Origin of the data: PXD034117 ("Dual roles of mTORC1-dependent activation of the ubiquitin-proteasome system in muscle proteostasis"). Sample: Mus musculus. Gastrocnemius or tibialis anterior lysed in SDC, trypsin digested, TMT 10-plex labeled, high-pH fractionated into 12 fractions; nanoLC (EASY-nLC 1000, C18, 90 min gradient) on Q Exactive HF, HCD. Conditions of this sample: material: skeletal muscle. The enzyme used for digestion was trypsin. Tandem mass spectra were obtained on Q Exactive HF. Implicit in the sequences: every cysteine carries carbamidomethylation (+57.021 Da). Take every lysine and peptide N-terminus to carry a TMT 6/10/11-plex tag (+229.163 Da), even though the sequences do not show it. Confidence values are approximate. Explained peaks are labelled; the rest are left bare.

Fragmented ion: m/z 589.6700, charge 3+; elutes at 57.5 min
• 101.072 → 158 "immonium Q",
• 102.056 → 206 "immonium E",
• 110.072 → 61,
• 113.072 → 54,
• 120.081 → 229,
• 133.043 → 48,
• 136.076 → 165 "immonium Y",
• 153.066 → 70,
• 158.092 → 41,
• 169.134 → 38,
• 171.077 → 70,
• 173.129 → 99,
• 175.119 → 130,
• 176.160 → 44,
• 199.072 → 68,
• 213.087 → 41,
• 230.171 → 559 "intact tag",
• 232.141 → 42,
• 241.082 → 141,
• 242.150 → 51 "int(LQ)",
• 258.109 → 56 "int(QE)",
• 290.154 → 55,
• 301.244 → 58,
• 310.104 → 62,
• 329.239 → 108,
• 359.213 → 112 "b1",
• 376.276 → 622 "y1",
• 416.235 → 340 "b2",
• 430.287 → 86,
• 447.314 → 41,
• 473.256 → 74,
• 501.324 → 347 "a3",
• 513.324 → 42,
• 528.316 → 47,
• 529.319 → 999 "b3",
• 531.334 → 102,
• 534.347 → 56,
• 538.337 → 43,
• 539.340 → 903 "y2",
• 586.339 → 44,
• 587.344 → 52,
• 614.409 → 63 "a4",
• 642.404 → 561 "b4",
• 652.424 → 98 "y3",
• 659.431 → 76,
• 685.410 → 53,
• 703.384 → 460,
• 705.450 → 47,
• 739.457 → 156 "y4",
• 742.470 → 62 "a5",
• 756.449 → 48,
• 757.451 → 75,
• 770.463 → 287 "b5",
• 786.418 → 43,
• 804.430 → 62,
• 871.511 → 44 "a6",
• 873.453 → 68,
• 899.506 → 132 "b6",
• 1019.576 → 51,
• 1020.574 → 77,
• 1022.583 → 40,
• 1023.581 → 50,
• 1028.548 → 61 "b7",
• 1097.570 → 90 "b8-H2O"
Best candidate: EGILQEESIYK, firm, 99%
Modifications: only the fixed ones
Chemical formula: C74[13C]8H133N15[15N]2O25
Protein: FYVE and coiled-coil domain-containing protein 1 (Fyco1, Q8VDC1)
Protein positions: 811-821
Residues the ladder does not order: none